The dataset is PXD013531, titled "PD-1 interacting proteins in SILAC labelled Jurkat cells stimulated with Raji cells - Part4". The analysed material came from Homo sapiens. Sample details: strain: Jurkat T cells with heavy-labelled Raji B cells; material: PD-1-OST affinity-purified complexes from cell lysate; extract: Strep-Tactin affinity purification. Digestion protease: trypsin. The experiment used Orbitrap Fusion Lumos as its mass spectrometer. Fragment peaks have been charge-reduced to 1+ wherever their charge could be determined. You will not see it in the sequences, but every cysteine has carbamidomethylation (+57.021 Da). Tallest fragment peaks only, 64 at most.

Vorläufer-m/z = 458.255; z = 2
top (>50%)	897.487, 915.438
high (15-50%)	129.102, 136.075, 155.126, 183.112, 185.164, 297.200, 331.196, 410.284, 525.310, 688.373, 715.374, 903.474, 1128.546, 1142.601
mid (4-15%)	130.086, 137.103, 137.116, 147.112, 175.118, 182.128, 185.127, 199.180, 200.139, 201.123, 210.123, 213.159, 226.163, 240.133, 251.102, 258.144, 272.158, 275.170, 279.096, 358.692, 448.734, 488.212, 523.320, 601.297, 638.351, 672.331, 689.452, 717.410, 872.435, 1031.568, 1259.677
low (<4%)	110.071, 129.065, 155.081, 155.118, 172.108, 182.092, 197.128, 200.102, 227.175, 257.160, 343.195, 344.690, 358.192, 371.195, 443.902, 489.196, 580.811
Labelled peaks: Y immonium = 136.075, y1-H2O = 137.116, y1 = 155.126, a2 = 200.139, b2-H2O = 210.123, y2 = 226.163, y3 = 297.200, y6(2+) = 344.690, y4 = 410.284, b4-H2O = 488.212, b4-NH3 = 489.196, y5 = 525.310, b5-H2O = 601.297, b6-H2O = 672.331, y6 = 688.373
Interpretation: QVYDIAAK[Label:13C(6)15N(2)] (near certain)
Explained intensity: 31%
Bonds covered: 6 of 7
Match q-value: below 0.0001
Protein match: Alkyldihydroxyacetonephosphate synthase, peroxisomal (AGPS, O00116)
Species: Homo sapiens
Observed mass: 914.495 Da
Stretches of unproven order: Q1-V2